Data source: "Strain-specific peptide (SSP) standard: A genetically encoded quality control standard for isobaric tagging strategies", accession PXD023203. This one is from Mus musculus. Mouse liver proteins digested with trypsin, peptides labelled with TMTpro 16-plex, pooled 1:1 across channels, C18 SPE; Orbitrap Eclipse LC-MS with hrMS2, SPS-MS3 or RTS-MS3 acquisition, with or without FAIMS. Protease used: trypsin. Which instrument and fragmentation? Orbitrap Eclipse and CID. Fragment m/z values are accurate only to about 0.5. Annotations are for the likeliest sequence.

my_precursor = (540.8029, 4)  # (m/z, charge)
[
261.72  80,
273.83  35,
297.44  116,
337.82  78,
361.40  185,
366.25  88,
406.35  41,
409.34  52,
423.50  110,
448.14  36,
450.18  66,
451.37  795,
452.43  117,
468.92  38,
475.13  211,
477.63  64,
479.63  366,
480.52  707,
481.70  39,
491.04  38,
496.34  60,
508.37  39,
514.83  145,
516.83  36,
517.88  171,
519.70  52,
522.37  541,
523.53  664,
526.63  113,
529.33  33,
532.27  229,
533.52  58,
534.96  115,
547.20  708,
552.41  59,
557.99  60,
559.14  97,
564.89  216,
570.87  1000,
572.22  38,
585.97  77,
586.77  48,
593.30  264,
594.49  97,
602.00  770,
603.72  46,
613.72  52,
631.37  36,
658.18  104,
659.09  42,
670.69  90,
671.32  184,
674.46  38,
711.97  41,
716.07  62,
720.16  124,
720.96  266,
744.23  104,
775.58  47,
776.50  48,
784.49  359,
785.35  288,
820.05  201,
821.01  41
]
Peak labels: 451.37 -> y1+, 522.37 -> y2+, 593.30 -> y3+, 361.40 -> y4++, 602.00 -> y9++, 658.18 -> y10++, 744.23 -> y12++, 475.13 -> b2+, 523.53 -> b8++, 670.69 -> b11++, 720.16 -> b12++, 784.49 -> b13++, 820.05 -> b14++, 479.63 -> b7++ or y6++, 452.43 -> y1+ isotope, 594.49 -> y3+ isotope
Leading candidate: (+304.21)-AVAQGNLSSADVQAAK(+304.21) and a sodium ion in place of a proton (+21.982 Da), position not fixed by the fragments, probability 0.90
Protein: Cytochrome b-c1 complex subunit 2, mitochondrial (Uqcrc2, Q9DB77)
Organism: Mus musculus
Observed mass: 2159.182 Da